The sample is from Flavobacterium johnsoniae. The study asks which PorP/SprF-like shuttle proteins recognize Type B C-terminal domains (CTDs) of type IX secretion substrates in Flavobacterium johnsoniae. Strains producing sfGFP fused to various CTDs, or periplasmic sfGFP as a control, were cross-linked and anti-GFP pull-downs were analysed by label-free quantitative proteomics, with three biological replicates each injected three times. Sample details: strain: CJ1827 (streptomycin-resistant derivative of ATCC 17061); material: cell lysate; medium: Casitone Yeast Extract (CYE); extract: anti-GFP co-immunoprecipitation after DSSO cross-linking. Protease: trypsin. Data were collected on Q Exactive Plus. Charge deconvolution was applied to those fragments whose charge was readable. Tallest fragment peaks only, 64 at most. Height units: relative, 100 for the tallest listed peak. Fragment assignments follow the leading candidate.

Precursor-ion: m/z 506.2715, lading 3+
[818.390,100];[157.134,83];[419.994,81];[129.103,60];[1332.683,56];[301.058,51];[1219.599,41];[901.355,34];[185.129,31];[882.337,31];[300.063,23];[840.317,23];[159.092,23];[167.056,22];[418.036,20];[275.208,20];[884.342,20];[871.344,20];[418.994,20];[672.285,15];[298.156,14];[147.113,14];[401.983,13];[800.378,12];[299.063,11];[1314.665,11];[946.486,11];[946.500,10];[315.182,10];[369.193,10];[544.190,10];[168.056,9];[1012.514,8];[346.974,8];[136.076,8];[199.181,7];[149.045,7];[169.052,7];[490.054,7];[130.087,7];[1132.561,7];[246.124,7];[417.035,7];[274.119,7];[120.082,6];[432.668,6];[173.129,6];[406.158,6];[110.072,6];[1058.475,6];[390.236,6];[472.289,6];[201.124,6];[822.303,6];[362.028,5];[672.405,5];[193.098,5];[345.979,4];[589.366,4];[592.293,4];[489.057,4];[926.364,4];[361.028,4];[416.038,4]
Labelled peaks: y1 = 147.113, y2 = 275.208, y3 = 390.236, y5 = 592.293, y7 = 818.390, y8 = 946.486, y9 = 1132.561, y10 = 1219.599, y11 = 1332.683, b2 = 185.129, y1-H2O = 129.103, y1-NH3 = 130.087, y7-H2O = 800.378, y11-H2O = 1314.665, a2 = 157.134, PESDD internal = 544.190, PESDDK internal = 672.285, W immonium = 159.092
Proposed sequence: ALLSWKPESDDKK
Match probability: 99%
Formula: C68H109N17O22; Monoisotopic mass: 1515.7933 Da; Error: -0.4 ppm; Matched intensity: 46%; Source protein: Glycosyl hydrolase-like 10 domain-containing protein (Fjoh_4809, A5FAG6); Residues: 420-432; Protein's organism: Flavobacterium johnsoniae; Measured neutral mass: 1515.793 Da; Residues whose order the peaks leave open: A1-L2, P7-E8, S9-D10